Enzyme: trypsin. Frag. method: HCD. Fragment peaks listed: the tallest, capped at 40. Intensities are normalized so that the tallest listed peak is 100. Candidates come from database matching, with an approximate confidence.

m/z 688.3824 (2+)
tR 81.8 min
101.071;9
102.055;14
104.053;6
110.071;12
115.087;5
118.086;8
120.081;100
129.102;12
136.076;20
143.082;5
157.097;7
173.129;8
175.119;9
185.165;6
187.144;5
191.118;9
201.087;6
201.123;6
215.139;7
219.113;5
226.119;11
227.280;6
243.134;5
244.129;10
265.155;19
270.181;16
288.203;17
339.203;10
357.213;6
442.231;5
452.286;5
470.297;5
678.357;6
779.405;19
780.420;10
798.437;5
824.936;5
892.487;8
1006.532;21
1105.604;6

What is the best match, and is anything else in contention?
AATILAEQLEAFV
Estimated probability: 90%
Lower-ranked matches: nothing close

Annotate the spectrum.
ion	m/z
immonium Q	101.071
immonium E	102.055
a2+	115.087
y1+	118.086
immonium F	120.081
b2+	143.082
int. TI-CO	187.144
int. AF-CO	191.118
int. AE	201.087
int. TI	215.139
int. AF	219.113
b3-H2O+	226.119
int. LE	243.134
b3+	244.129
y2+	265.155
b4-H2O+	339.203
b4+	357.213
int. LAEQ	442.231
b5-H2O+	452.286
b5+	470.297
b8-H2O+	780.420
b8+	798.437

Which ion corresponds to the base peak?
m/z: 120.081 | Ion: immonium F | Description: the immonium ion of phenylalanine

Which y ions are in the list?
y1 and y2.

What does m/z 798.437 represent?
m/z 798.437 is b8+: the first 8 residues (AATILAEQ), charge 1+.